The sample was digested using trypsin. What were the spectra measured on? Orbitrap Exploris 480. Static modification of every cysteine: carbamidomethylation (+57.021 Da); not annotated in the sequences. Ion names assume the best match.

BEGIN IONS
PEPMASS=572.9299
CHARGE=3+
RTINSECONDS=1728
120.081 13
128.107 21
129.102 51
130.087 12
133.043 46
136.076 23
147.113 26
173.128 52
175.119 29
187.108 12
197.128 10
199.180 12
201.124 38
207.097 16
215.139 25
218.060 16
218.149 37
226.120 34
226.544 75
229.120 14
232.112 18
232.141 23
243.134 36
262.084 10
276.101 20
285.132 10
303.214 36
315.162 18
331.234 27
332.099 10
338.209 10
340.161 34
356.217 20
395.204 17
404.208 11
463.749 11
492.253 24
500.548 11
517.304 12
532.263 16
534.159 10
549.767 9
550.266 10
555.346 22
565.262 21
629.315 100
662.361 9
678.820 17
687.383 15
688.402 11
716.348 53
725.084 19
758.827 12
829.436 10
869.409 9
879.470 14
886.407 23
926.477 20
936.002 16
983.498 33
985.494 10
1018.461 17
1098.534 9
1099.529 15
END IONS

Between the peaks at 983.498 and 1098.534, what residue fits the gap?
Spacing 115.036 -> aspartate (D), residue mass 115.027.

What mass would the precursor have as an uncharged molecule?
1715.768 Da, which is the difference m/z − 1.00728 multiplied by 3.

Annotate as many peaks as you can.
| m/z | ion |
|---|---|
| 175.119 | y1 |
| 232.141 | y2 |
| 395.204 | y3 |
| 532.263 | y4 |
| 629.315 | y5 |
| 315.162 | y5^2 |
| 716.348 | y6 |
| 829.436 | y7 |
| 926.477 | y8 |
| 463.749 | y8^2 |
| 983.498 | y9 |
| 492.253 | y9^2 |
| 1098.534 | y10 |
| 549.767 | y10^2 |
| 678.820 | y13^2 |
| 758.827 | y14^2 |
| 201.124 | b2 |
| 173.128 | a2 |
| 133.043 | C(cam) immonium |
| 136.076 | Y immonium |
| 550.266 | y10^2 13C |

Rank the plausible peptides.
1. VTCGNSDGPLSPHYGR, 0.99

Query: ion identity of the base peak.
m/z 629.315 is assigned as y5, that is, the last 5 residues (PHYGR), charge 1+.

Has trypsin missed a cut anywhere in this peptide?
No missed cleavages.